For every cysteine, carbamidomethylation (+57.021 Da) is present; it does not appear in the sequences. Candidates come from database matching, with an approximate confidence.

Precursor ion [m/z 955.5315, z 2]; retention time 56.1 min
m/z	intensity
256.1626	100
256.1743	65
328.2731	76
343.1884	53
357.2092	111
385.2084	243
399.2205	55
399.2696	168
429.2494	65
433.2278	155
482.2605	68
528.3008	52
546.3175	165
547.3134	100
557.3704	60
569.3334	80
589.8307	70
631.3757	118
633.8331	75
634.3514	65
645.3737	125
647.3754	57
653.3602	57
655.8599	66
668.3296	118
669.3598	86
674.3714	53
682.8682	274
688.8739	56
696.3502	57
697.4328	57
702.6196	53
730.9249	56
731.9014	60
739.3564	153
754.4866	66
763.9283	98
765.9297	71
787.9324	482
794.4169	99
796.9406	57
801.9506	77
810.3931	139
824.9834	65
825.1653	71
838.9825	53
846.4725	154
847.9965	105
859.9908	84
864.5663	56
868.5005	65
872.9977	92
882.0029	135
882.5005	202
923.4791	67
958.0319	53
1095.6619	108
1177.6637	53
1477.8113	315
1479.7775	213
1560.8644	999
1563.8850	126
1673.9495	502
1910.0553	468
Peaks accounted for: 433.2278 (y4); 546.3175 (y5 +L); 645.3737 (y6 +V); 256.1626 (b3 +LAA); 385.2084 (b4 +E); 482.2605 (b5 +P); 668.3296 (b7 +AD); 739.3564 (b8 +A); 810.3931 (b9 +A); 923.4791 (b10 +L); 682.8682 (b14 2+); 1477.8113 (b15 +L); 846.4725 (b17 2+ +TI); 882.0029 (b18 2+ +A); 528.3008 (y5-H2O); 674.3714 (b14-NH3 2+); 1560.8644 (b16-H2O); 1673.9495 (b17-H2O); 872.9977 (b18-H2O 2+); 357.2092 (a4); 882.5005 (b18 2+ isotope)
Leading candidate: LAAEPADAALKDVVLTIAE
Posterior probability: 99%
PTMs: none
Monoisotopic mass: 1909.0408 Da
Precursor mass error: +4.0 ppm
Explained intensity: 51%
Bond coverage: 12 of 18
Source protein: Fructose-1,6-bisphosphatase class 1 (fbp, Q9A8G9)
Protein positions: 22-40
Organism: Caulobacter vibrioides
Observed mass: 1909.048 Da
Order taken from the database: L1-A3, A6-D7, K11-V13, T16-I17

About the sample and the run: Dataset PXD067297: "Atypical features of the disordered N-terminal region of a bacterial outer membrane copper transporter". The sample material stems from Caulobacter vibrioides NA1000. Experimental condition: strain: NA1000; medium: PYE. The enzyme used for digestion was trypsin. The mass spectrometer used for acquisition was timsTOF Pro.